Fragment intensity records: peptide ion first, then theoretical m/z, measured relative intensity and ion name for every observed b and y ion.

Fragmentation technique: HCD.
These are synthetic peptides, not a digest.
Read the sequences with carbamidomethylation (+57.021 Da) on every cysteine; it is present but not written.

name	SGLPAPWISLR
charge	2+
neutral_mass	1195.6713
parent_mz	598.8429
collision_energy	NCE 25
# Peak m/z	Intensity	annotation
1052.625	1	y9
1022.567	1	b10
939.541	47	y8
909.483	1	b9
842.488	5	y7
822.451	1	b8
771.451	36	y6
709.367	1	b7
674.398	2	y5
526.816	7	y9(2+)
523.287	1	b6
488.319	2	y4
470.274	100	y8(2+)
426.235	7	b5
421.748	2	y7(2+)
386.229	40	y6(2+)
375.235	3	y3
355.198	2	b4
288.203	1	y2
258.145	11	b3
175.119	1	y1
145.061	1	b2
END

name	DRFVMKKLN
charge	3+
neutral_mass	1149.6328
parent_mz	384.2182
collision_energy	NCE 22
# Peak m/z	Intensity	annotation
649.313	12	b5
633.375	42	y5
518.272	100	b4
509.797	44	b8(2+)
502.335	53	y4
453.255	19	b7(2+)
419.204	69	b3
374.240	17	y3
366.725	8	y6(2+)
317.191	24	y5(2+)
272.135	13	b2
246.145	18	y2
133.061	23	y1
END

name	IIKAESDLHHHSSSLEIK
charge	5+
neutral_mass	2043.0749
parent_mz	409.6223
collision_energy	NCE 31
# Peak m/z	Intensity	annotation
1174.596	2	y10
1037.537	11	y9
1007.552	2	b9
900.479	19	y8
845.413	7	y15(2+)
809.895	7	y14(2+)
763.420	23	y7
757.409	8	b7
745.373	28	y13(2+)
701.857	11	y12(2+)
676.388	21	y6
644.338	25	y17(3+)
606.643	8	y16(3+)
589.356	22	y5
587.802	14	y10(2+)
572.809	3	b10(2+)
563.945	8	y15(3+)
519.272	19	y9(2+)
502.324	14	y4
497.251	6	y13(3+)
456.905	2	b12(3+)
450.743	15	y8(2+)
426.307	2	b4
392.204	2	y10(3+)
389.239	19	y3
260.197	96	y2
227.175	12	b2
147.113	100	y1
END

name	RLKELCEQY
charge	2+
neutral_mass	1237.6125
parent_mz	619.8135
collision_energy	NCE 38
# Peak m/z	Intensity	annotation
1057.546	10	b8
929.487	29	b7
800.445	10	b6
640.414	26	b5
529.277	14	b8(2+)
527.330	56	b4
465.247	9	b7(2+)
400.726	9	b6(2+)
398.287	20	b3
310.140	8	y2
270.192	13	b2
182.081	100	y1
END

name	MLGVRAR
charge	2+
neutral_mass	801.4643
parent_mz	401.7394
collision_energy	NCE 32
# Peak m/z	Intensity	annotation
671.431	17	y6
628.360	8	b6
558.347	45	y5
557.323	8	b5
401.222	29	b4
336.219	38	y6(2+)
302.153	10	b3
279.677	13	y5(2+)
251.166	4	y4(2+)
246.156	16	y2
245.132	19	b2
175.119	100	y1
END